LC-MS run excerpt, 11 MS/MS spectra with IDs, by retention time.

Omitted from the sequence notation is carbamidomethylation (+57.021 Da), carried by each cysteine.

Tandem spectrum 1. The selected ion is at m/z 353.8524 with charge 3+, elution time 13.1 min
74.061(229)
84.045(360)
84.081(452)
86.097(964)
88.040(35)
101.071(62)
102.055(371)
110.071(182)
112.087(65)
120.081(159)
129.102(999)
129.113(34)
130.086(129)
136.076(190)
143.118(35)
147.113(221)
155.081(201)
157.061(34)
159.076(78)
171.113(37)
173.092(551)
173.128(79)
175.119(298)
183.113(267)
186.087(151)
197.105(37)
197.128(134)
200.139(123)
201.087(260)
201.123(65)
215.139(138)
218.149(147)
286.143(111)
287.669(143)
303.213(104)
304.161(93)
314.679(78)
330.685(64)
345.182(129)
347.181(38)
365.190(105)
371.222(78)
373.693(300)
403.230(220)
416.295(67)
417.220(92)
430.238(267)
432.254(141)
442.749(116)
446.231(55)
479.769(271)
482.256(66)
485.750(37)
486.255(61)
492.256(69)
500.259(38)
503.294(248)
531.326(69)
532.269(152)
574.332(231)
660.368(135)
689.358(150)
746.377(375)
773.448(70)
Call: AELGDAAERK (high)
Mass error: -0.3 ppm
Identified fragments: y(1)-H2O 129.102, immonium L/I 86.097, a(2) 173.092, immonium K-NH3 84.081, y(7) 746.377, immonium E 102.055, immonium E-H2O 84.045, y(7) 2+ 373.693, y(8) 2+ 430.238, b(2) 201.087, y(4) 503.294, y(5) 574.332, y(1) 2+ 74.061, y(1) 147.113, y(6) 689.358, y(5) 2+ 287.669, y(3) 432.254, y(6) 2+ 345.182, y(1)-NH3 130.086, y(2) 303.213, immonium R-NH3 112.087, y(9)-H2O 2+ 485.750, immonium D 88.040, immonium R 129.113

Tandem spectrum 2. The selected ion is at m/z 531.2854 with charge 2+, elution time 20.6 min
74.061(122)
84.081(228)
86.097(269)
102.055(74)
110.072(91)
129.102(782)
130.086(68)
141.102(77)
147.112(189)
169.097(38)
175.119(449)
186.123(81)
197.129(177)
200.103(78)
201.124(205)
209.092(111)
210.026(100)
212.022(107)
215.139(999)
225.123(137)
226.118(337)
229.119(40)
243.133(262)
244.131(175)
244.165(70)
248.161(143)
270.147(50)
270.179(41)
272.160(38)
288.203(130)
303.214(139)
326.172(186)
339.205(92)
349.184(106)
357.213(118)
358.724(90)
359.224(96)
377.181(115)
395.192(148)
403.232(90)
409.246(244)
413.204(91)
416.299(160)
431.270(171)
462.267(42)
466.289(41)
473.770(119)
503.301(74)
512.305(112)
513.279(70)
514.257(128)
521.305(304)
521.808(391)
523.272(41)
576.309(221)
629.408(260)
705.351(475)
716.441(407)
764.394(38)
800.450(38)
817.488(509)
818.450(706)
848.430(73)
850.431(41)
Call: DKLENLSSR (high)
Mass error: +4.7 ppm
Identified fragments: y(6) 705.351, y(1) 175.119, b(2)-H2O 226.118, immonium L/I 86.097, immonium K-NH3 84.081, y(5) 576.309, b(2) 244.131, y(8) 2+ 473.770, b(3) 357.213, y(3) 349.184, b(3)-H2O 339.205, immonium E 102.055, y(4) 462.267
Apparently also in the isolation window: ELTSVVQKR (2+, m/z 530.31): b(2) 243.133, y(2) 303.214, y(3) 431.270, y(5) 629.408, y(6) 716.441, y(7) 817.488

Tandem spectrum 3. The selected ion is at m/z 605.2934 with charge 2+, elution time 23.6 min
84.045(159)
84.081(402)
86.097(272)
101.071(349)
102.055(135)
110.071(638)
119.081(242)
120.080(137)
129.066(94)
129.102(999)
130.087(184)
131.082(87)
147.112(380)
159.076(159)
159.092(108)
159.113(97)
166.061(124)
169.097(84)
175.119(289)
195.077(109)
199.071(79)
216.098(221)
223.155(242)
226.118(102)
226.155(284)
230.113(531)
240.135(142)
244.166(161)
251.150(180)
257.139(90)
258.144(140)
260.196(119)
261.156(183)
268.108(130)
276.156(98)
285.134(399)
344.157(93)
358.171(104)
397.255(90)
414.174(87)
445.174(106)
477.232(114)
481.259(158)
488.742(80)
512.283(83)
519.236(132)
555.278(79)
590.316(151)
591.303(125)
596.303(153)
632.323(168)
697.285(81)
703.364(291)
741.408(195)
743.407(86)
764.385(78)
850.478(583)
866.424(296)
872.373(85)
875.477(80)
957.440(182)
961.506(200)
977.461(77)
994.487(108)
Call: TNQYALNEEK (high)
Mass error: +4.1 ppm
Identified fragments: y(1)-H2O 129.102, immonium K-NH3 84.081, y(1) 147.112, immonium Q 101.071, y(7) 866.424, y(6) 703.364, immonium L/I 86.097, b(2) 216.098, y(1)-NH3 130.087, y(5) 632.323, immonium E-H2O 84.045, y(2)-H2O 258.144, immonium E 102.055, y(4) 519.236, y(8) 994.487, y(2) 276.156, b(3) 344.157, y(8)-H2O 2+ 488.742, b(2)-NH3 199.071, y(8)-NH3 977.461

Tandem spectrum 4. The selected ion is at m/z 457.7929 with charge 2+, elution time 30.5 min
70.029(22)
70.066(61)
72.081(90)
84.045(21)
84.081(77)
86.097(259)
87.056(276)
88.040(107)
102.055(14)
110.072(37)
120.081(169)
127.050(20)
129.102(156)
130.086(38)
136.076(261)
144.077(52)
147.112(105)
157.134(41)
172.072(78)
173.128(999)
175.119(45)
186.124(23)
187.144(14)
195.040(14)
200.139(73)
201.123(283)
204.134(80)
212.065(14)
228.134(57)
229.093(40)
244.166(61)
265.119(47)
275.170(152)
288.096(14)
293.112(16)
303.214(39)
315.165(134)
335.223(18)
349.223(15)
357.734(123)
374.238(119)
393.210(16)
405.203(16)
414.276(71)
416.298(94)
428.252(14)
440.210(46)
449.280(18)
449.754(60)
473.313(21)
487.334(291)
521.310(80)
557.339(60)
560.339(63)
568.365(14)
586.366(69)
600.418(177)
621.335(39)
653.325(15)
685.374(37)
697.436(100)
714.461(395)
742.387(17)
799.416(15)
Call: SLNLALRK (high)
Mass error: +0.4 ppm
Protein's organism: Nasonia vitripennis
Identified fragments: a(2) 173.128, y(6) 714.461, y(4) 487.334, b(2) 201.123, immonium N 87.056, immonium L/I 86.097, y(5) 600.418, y(1)-H2O 129.102, b(3) 315.165, y(6) 2+ 357.734, y(1) 147.112, y(6)-NH3 697.436, y(3) 416.298, immonium K-NH3 84.081, LN-CO internal 200.139, y(7) 2+ 414.276, LN internal 228.134, y(2) 303.214, y(1)-NH3 130.086, precursor-NH3 2+ 449.280, y(6)-NH3 2+ 349.223, b(4) 428.252
Apparently also in the isolation window: NGGYFVAGK (2+, m/z 456.73): b(2) 172.072, y(2) 204.134, b(3) 229.093, y(3) 275.170, y(4) 374.238, y(5) 521.310

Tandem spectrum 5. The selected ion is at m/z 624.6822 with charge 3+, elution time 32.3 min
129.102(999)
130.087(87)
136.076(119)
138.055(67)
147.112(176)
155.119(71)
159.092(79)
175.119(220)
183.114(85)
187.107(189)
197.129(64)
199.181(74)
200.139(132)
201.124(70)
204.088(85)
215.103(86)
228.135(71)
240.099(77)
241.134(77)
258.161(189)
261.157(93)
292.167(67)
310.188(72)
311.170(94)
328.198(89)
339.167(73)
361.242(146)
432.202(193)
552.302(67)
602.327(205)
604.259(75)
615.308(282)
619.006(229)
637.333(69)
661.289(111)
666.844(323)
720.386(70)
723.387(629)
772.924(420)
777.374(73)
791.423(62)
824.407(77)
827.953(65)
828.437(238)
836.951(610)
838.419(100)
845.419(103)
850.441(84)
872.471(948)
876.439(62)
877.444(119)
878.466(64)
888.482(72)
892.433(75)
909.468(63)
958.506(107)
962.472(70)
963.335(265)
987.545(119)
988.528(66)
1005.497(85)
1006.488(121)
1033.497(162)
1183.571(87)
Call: KAQVLETTAQGIEATRR (fairly high)
Mass error: +1.2 ppm
Identified fragments: y(16) 2+ 872.471, y(13) 2+ 723.387, y(15) 2+ 836.951, y(14) 2+ 772.924, y(12) 2+ 666.844, y(15)-NH3 2+ 828.437, precursor-NH3 3+ 619.006, y(1) 175.119, y(11) 2+ 602.327, b(2) 200.139, b(3)-NH3 311.170, b(3) 328.198, b(2)-NH3 183.114, b(3)-H2O 310.188, QV internal 228.135, y(15)-H2O 2+ 827.953

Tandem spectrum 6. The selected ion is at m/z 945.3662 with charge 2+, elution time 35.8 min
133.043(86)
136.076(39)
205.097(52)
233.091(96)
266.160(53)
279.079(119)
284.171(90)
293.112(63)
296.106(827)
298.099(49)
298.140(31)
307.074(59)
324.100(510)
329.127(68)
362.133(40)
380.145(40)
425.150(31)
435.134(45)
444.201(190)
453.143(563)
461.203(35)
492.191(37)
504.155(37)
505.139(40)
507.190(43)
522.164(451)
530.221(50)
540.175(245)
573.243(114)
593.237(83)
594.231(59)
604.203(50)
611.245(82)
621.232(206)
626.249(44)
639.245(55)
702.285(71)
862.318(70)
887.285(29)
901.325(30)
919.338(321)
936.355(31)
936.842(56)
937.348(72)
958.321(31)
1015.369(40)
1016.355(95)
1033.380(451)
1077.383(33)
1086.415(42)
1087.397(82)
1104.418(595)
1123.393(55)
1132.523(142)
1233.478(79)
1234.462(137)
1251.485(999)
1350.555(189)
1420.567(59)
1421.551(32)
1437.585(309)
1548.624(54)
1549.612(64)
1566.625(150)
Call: CYESVFANGCEECHK (high)
Mass error: -0.0 ppm
Identified fragments: y(10) 1251.485, a(2) 296.106, y(9) 1104.418, b(3) 453.143, b(2) 324.100, b(4)-H2O 522.164, y(8) 1033.380, y(7) 919.338, y(12) 1437.585, b(4) 540.175, b(5)-H2O 621.232, y(3) 444.201, y(11) 1350.555, y(13) 1566.625, y(10)-NH3 1234.462, y(4) 573.243, y(8)-NH3 1016.355, y(2) 284.171, a(1) 133.043, a(5) 611.245, y(9)-NH3 1087.397, y(10)-H2O 1233.478, precursor-NH3 2+ isotope 937.348, y(5) 702.285, y(6) 862.318, y(13)-NH3 1549.612, YE internal 293.112, y(12)-NH3 1420.567, precursor-NH3 2+ 936.842, b(5) 639.245, y(13)-H2O 1548.624, y(2)-H2O 266.160, CH internal 298.099, b(3)-H2O 435.134, y(10) 2+ 626.249, y(9)-H2O 1086.415, y(8)-H2O 1015.369, YES-H2O internal 362.133, YES internal 380.145, immonium Y 136.076, a(3) 425.150, precursor-H2O 2+ 936.355, y(7)-H2O 901.325

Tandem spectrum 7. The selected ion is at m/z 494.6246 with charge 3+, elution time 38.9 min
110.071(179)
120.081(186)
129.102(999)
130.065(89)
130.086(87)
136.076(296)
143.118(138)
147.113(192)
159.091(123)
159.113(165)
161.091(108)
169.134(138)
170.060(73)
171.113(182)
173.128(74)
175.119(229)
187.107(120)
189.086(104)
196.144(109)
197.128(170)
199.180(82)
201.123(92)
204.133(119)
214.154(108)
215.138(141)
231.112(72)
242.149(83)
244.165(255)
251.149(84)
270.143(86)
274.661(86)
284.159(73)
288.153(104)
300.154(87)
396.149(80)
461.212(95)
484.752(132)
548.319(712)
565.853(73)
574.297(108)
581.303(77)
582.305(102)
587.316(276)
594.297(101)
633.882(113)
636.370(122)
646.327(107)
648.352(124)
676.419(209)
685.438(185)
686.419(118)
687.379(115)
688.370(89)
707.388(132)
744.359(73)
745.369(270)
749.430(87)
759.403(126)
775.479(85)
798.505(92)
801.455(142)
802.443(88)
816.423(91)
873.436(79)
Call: TNHLQLVKPYLR (high)
Mass error: +0.4 ppm
Protein's organism: Nasonia vitripennis
Identified fragments: y(4) 548.319, immonium Y 136.076, y(1) 175.119, y(5) 676.419, immonium H 110.071, b(6) 707.388, y(10) 2+ 633.882, b(5) 594.297, y(4) 2+ 274.661, y(6) 775.479

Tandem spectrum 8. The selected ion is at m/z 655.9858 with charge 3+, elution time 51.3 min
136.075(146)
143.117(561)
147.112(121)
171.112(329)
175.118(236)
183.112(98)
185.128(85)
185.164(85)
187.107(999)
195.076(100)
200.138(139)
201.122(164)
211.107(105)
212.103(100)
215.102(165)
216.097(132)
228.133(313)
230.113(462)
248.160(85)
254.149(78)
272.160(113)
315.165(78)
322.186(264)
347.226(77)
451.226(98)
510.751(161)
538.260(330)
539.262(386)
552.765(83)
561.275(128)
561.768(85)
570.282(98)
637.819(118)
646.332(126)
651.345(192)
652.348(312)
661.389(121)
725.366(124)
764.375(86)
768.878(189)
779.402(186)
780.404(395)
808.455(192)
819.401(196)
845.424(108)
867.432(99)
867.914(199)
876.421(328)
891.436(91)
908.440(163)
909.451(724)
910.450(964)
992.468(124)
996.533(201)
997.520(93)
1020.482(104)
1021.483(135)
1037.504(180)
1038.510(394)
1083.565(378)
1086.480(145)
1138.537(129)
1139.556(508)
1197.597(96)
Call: DVNTSSIEKDLDKMNEK (fairly high)
Mass error: -0.3 ppm
Protein's organism: Nasonia vitripennis
Identified fragments: a(2) 187.107, y(15) 2+ 876.421, y(15)-NH3 2+ 867.914, y(14) 2+ 819.401, y(13) 2+ 768.878, b(2) 215.102, y(12) 2+ 725.366, y(8) 992.468, y(1) 147.112
Apparently also in the isolation window: INSSTFSNIVTK (2+, m/z 655.85): b(2) 228.133, y(2) 248.160, b(3) 315.165, y(3) 347.226, y(6) 661.389, y(7) 808.455, y(9) 996.533, y(10) 1083.565

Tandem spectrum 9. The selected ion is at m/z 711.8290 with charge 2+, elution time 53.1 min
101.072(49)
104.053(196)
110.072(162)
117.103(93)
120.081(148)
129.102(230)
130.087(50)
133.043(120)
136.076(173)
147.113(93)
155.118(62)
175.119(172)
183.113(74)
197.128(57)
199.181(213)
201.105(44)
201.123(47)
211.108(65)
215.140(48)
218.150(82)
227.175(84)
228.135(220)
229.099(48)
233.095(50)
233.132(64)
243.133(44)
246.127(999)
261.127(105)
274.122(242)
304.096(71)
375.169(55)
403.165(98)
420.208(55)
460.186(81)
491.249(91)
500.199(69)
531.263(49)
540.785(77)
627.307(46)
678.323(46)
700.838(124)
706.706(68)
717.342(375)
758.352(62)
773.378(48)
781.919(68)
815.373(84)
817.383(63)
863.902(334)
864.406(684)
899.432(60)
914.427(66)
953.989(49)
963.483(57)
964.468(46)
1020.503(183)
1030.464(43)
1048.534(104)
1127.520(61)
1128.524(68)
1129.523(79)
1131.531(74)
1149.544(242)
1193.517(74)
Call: CIEGVFPEASDAK (high)
Mass error: -4.4 ppm
Protein's organism: Nasonia vitripennis
Identified fragments: a(2) 246.127, y(8) 864.406, y(7) 717.342, y(11) 1149.544, b(2) 274.122, y(1)-H2O 129.102, y(10) 1020.503, immonium F 120.081, a(1) 133.043, b(3) 403.165, y(1) 147.113, y(5) 491.249, y(2) 218.150, b(4) 460.186, y(11)-H2O 1131.531, PEASD internal 500.199, y(9) 963.483, a(3) 375.169, y(4) 420.208, y(1)-NH3 130.087, IE-CO internal 215.140, y(2)-NH3 201.123, IE internal 243.133

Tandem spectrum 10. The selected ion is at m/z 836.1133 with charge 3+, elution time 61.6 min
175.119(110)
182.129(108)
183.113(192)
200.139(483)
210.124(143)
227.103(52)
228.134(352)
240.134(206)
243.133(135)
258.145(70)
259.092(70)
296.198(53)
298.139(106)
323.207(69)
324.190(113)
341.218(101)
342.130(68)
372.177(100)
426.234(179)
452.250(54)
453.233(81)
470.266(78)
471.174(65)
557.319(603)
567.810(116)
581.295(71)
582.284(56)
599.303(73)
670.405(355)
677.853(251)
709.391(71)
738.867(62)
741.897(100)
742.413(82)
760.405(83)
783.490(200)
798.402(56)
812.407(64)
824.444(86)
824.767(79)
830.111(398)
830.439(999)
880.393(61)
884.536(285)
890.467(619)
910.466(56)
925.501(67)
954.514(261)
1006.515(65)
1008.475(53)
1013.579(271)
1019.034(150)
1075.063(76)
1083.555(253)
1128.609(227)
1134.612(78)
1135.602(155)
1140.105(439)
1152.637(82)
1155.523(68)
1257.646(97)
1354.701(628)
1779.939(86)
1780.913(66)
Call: QVIEEKPAEKPEDETILPWVR (high)
Mass error: +2.6 ppm
Identified fragments: precursor-NH3 3+ 830.439, y(11) 1354.701, y(15) 2+ 890.467, y(4) 557.319, a(2) 200.139, y(19) 2+ 1140.105, precursor-H2O 3+ 830.111, y(5) 670.405, b(2) 228.134, y(7) 884.536, y(8) 1013.579, y(16) 2+ 954.514, y(18) 2+ 1083.555, y(11) 2+ 677.853, y(9) 1128.609, EK-H2O internal 240.134, y(6) 783.490, EKPA internal 426.234, b(10)-NH3 1135.602, y(17) 2+ 1019.034, b(2)-H2O 210.124, IE internal 243.133, b(10)-H2O 2+ 567.810, b(3)-NH3 324.190, y(1) 175.119, PAE internal 298.139, b(3) 341.218, y(12) 2+ 741.897, IEE internal 372.177, y(10) 1257.646, y(15) 1779.939, b(7) 824.444, y(19) 3+ 760.405, b(10) 1152.637, b(4)-NH3 453.233, b(4) 470.266, b(10)-H2O 1134.612, b(5) 599.303, b(5)-H2O 581.295, b(6)-H2O 709.391, EE internal 259.092, EK internal 258.145, b(3)-H2O 323.207, PED internal 342.130, PEDE internal 471.174, b(9)-H2O 1006.515, b(13)-NH3 2+ 738.867, b(4)-H2O 452.250, PE internal 227.103

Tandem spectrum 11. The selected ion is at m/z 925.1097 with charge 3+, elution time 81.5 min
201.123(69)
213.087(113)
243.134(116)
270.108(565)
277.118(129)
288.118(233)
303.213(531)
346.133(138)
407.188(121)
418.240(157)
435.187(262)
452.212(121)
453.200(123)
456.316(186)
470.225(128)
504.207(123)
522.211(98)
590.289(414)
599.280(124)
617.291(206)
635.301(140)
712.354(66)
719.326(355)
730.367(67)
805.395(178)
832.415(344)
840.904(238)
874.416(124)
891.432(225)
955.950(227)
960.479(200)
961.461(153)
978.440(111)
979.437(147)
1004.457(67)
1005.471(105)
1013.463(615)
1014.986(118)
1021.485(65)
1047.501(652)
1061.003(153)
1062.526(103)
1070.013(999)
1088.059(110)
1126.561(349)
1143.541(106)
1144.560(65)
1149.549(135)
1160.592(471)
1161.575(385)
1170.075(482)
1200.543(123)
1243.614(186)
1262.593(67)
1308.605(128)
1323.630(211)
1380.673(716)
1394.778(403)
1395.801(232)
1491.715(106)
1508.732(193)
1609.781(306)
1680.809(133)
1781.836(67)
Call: GTEFSILDETATQGYLSQIEGDDKR (high)
Mass error: -0.6 ppm
Protein's organism: Nasonia vitripennis
Identified fragments: y(19) 2+ 1070.013, y(12) 1380.673, y(9) 1047.501, y(18) 2+ 1013.463, b(3)-H2O 270.108, y(2) 303.213, y(21) 2+ 1170.075, y(10) 1160.592, y(5) 590.289, y(21)-NH3 2+ 1161.575, y(6) 719.326, y(20) 2+ 1126.561, y(7) 832.415, y(14) 1609.781, b(4) 435.187, y(15) 2+ 840.904, b(3) 288.118, y(17) 2+ 955.950, y(16) 2+ 891.432, y(11) 1323.630, b(6)-H2O 617.291, y(8) 960.479, y(13) 1508.732, y(22) 2+ 1243.614, y(14) 2+ 805.395, y(3) 418.240, y(19)-H2O 2+ 1061.003, b(6) 635.301, y(15) 1680.809, EF internal 277.118, b(5)-H2O 504.207, IE internal 243.134, y(13)-NH3 1491.715, b(5) 522.211, SI internal 201.123, y(18)-H2O 2+ 1004.457, b(7)-H2O 730.367, y(16) 1781.836

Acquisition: Sample from Nasonia vitripennis. Peptides were produced with trypsin as the protease. Measured on Q Exactive HF.